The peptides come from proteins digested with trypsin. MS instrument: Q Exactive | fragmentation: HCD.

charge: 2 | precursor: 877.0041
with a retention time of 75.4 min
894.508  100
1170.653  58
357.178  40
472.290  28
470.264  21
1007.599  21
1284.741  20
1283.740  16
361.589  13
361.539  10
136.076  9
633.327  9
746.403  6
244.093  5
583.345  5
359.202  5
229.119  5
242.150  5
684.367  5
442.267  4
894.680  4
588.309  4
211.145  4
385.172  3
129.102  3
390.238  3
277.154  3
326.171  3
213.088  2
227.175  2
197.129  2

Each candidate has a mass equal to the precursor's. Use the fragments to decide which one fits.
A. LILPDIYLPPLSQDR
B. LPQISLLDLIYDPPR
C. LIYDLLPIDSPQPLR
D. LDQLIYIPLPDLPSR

(D)

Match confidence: 99%
Explained peaks:
- 136.076: imm. Y
- 211.145: IP internal
- 213.088: PD internal
- 227.175: LI internal
- 229.119: b2
- 242.150: QL internal
- 244.093: DQ internal
- 277.154: IY internal
- 326.171: LPD internal
- 357.178: b3
- 359.202: y3
- 390.238: LIY internal
- 442.267: a4
- 470.264: b4
- 472.290: y4
- 583.345: b5
- 684.367: y6
- 746.403: b6
- 894.508: y8
- 1007.599: y9
- 1170.653: y10
- 1283.740: y11
- 1284.741: y11 13C